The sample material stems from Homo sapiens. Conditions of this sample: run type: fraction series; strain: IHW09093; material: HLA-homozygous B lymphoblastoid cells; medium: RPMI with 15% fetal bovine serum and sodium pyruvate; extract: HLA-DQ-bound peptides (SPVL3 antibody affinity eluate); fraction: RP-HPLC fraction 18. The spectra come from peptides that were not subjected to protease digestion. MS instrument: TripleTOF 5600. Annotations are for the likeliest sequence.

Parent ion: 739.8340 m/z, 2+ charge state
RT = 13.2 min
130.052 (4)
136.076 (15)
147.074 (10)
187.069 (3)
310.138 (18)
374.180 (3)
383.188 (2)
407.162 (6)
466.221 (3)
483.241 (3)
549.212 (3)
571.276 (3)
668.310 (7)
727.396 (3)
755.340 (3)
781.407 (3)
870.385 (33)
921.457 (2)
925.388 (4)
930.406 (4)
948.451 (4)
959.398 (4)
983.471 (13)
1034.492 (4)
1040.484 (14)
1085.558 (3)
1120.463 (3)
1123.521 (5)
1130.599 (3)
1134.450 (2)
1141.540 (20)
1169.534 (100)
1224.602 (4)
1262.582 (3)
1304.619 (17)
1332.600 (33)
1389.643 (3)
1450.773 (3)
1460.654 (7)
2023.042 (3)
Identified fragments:
130.052  y1-NH3
136.076  immonium Y
147.074  y1
187.069  internal-GE
310.138  y2
374.180  b3-NH3
483.241  b8-H2O(2+)
668.310  b5
755.340  b6
870.385  b7
925.388  y8
983.471  b8
1040.484  b9
1141.540  a10
1169.534  b10
1332.600  b11
Candidates, best first: {"YARYNSDLGEYQ": "99%"}
Mods: none
Molecular formula: C65H91N17O23
Calculated mass: 1477.6474 Da
Intensity explained: 75%
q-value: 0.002
Taxon: Homo sapiens
Neutral mass: 1477.653 Da
Residues whose order the peaks leave open: Y1-Y4